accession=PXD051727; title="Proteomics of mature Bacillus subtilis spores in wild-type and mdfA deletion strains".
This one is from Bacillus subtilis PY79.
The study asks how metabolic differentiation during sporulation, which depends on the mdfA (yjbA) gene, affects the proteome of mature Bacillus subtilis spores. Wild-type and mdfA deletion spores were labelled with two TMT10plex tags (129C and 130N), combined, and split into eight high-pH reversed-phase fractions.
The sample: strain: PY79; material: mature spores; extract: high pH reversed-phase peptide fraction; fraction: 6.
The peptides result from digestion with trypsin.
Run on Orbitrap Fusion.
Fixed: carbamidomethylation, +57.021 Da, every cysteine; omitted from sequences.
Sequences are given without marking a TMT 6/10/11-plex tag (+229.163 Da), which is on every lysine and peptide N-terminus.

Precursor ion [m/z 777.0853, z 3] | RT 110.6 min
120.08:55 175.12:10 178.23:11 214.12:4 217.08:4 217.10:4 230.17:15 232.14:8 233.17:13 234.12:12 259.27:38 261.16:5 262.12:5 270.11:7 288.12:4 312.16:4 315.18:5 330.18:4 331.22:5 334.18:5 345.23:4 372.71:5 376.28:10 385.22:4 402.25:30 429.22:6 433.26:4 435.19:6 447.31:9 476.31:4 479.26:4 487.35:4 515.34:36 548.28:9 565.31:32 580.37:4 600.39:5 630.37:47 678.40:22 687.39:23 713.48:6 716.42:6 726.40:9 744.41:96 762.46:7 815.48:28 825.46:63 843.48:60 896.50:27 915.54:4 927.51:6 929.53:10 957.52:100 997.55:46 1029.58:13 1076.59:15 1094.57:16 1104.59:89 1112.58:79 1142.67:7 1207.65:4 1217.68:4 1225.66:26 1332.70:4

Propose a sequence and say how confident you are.
TALDGGVNFIDTAFIYGLGR
Probability: 0.99

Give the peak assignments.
[(120.08, "F immonium"), (175.12, "y1"), (214.12, "VN internal"), (217.08, "DT internal"), (230.17, "whole tag"), (232.14, "y2"), (233.17, "FI-CO internal"), (234.12, "NF-CO internal"), (261.16, "FI internal"), (262.12, "NF internal"), (270.11, "DTA-H2O internal"), (288.12, "DTA internal"), (331.22, "b1"), (334.18, "IYG internal"), (345.23, "y3"), (385.22, "y4-NH3"), (402.25, "b2"), (435.19, "DTAF internal"), (487.35, "a3"), (515.34, "b3"), (548.28, "y5-NH3"), (565.31, "y5"), (630.37, "b4"), (678.40, "y6"), (687.39, "b5"), (716.42, "a6"), (726.40, "b6-H2O"), (744.41, "b6"), (815.48, "a7"), (825.46, "y7"), (843.48, "b7"), (896.50, "y8"), (929.53, "a8"), (957.52, "b8"), (997.55, "y9"), (1076.59, "a9"), (1094.57, "y10-H2O"), (1104.59, "b9"), (1112.58, "y10"), (1207.65, "y11-H2O"), (1217.68, "b10"), (1225.66, "y11"), (1332.70, "b11")]

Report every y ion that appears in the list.
y1, y2, y3, y5, y6, y7, y8, y9, y10 and y11.

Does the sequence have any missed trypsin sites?
None were missed.